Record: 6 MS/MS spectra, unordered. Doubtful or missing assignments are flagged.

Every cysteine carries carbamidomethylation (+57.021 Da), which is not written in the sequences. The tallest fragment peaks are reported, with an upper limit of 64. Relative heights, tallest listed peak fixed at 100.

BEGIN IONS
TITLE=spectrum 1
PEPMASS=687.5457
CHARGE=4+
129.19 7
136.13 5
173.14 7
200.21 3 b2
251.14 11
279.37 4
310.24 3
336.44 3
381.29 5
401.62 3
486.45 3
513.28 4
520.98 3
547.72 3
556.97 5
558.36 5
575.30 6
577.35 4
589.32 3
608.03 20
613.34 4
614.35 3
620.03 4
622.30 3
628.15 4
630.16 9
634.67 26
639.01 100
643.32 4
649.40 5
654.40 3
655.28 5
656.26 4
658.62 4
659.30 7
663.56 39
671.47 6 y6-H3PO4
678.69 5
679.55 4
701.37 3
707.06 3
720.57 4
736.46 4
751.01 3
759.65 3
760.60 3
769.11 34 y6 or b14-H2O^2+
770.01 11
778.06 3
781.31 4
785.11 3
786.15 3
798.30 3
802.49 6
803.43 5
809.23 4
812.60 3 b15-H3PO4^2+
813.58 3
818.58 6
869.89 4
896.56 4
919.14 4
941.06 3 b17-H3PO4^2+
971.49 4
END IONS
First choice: KANDESNEHSDVIDS(+79.97)QELSKVS(+79.97)R
Confidence: outside chance, 20%
Not ruled out: KANDESNEHS(+79.97)DVIDSQELSKVS(+79.97)R, outside chance, 20%; KANDESNEHSDVIDS(+79.97)QELS(+79.97)KVSR, outside chance, 15%; KANDES(+79.97)NEHSDVIDSQELSKVS(+79.97)R, outside chance, 10%
Same sequence; the site is what is uncertain.

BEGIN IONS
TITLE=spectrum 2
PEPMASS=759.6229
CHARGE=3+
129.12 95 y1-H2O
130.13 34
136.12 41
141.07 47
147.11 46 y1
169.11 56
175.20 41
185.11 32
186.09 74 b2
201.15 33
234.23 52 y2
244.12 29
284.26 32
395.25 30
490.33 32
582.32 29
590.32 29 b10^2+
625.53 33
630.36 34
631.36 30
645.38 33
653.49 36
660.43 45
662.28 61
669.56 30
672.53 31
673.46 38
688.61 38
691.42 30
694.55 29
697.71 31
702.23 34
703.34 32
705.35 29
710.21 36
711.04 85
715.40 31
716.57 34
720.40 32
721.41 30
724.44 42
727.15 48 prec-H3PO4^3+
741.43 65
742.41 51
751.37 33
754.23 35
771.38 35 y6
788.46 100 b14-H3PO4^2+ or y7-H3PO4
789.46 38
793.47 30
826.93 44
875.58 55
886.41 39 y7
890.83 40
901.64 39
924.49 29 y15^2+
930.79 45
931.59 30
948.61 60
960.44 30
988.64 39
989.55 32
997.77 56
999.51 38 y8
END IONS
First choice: ANDESNEHS(+79.97)DVIDS(+79.97)QELSK
Confidence: favoured, 70%
Not ruled out: ANDES(+79.97)NEHSDVIDS(+79.97)QELSK, outside chance, 15%; ANDESNEHS(+79.97)DVIDSQELS(+79.97)K, outside chance, 10%
Same sequence; the site is what is uncertain.
Protein's organism: Homo sapiens

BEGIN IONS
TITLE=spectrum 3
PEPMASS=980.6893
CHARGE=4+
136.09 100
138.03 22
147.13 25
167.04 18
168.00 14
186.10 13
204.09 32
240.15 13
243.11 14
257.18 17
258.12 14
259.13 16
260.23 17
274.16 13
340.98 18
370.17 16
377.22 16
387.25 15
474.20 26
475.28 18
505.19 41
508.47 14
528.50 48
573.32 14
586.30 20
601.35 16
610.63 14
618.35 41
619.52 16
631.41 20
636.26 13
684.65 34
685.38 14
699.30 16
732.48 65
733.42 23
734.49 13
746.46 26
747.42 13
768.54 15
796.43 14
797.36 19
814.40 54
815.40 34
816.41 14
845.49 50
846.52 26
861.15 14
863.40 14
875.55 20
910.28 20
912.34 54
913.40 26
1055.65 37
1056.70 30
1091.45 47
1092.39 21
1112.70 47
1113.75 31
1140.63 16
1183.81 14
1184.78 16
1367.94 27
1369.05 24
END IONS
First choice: no reliable match

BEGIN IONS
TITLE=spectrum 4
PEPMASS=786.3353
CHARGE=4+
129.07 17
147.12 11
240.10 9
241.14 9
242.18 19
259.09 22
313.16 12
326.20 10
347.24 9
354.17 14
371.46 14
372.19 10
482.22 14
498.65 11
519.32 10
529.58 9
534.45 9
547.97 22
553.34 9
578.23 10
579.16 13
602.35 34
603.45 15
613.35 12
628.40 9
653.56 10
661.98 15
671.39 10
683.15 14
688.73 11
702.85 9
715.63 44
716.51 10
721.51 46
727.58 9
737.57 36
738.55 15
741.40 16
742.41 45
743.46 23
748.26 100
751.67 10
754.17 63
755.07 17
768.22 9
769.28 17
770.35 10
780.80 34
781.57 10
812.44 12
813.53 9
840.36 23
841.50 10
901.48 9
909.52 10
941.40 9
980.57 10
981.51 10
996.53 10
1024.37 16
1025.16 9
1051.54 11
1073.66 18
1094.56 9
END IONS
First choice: unknown

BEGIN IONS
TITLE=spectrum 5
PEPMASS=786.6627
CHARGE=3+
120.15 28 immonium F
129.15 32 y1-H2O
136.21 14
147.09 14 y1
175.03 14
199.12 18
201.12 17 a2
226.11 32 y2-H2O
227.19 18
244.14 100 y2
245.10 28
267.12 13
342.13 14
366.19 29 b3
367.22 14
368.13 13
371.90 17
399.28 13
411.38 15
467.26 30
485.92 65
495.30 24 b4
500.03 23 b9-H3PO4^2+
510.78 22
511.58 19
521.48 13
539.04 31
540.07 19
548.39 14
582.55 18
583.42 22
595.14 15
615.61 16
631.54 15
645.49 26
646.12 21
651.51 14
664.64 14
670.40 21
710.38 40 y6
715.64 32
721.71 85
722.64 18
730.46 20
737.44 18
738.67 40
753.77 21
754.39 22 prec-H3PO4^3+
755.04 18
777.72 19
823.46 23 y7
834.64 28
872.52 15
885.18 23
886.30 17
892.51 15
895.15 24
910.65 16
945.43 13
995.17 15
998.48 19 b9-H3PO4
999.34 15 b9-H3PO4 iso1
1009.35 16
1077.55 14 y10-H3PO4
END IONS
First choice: DLHES(+79.97)SFSLSGS(+79.97)QIDDHVPK
Confidence: outside chance, 25%
Not ruled out: DLHESSFS(+79.97)LSGS(+79.97)QIDDHVPK, outside chance, 25%; DLHESSFSLS(+79.97)GS(+79.97)QIDDHVPK, outside chance, 15%; DLHESS(+79.97)FSLSGS(+79.97)QIDDHVPK, outside chance, 15%
Same sequence; the site is what is uncertain.

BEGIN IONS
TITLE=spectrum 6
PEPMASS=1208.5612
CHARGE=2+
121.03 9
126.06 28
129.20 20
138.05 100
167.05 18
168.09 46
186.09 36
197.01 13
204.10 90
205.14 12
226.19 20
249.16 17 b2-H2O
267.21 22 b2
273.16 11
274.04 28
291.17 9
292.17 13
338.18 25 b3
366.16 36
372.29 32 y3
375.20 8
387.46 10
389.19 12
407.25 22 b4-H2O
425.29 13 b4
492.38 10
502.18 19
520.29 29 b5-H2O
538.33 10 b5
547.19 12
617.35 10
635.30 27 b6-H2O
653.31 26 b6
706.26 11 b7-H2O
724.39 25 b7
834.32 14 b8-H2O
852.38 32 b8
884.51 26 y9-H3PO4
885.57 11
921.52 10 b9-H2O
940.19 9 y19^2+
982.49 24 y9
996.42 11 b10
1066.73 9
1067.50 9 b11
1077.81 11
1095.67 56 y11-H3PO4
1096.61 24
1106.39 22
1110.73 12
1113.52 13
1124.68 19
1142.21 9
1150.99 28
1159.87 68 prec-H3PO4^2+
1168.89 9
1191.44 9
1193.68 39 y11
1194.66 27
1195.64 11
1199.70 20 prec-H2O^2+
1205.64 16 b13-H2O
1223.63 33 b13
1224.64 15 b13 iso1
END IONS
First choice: EHASIDAQSGAGVPNPSTSAS(+79.97)PKK
Confidence: uncertain, 50%
Not ruled out: EHASIDAQSGAGVPNPST(+79.97)SASPKK, outside chance, 25%; EHASIDAQSGAGVPNPS(+79.97)TSASPKK, outside chance, 10%; EHASIDAQSGAGVPNPSTS(+79.97)ASPKK, outside chance, 10%
Same sequence; the site is what is uncertain.
Protein's organism: Homo sapiens

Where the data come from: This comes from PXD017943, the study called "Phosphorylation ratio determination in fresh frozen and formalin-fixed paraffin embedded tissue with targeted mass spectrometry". Organism of origin: Homo sapiens. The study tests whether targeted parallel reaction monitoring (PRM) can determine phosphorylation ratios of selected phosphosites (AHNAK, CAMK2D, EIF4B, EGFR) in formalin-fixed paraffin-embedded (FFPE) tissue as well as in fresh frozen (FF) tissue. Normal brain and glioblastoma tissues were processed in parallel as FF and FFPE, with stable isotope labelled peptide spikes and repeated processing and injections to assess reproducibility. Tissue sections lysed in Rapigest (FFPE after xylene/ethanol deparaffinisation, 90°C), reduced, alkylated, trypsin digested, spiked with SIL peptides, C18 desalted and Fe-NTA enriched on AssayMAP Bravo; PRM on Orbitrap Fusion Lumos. Which instrument? Orbitrap Fusion Lumos. MS2 resolution: low (0.5 m/z tolerance).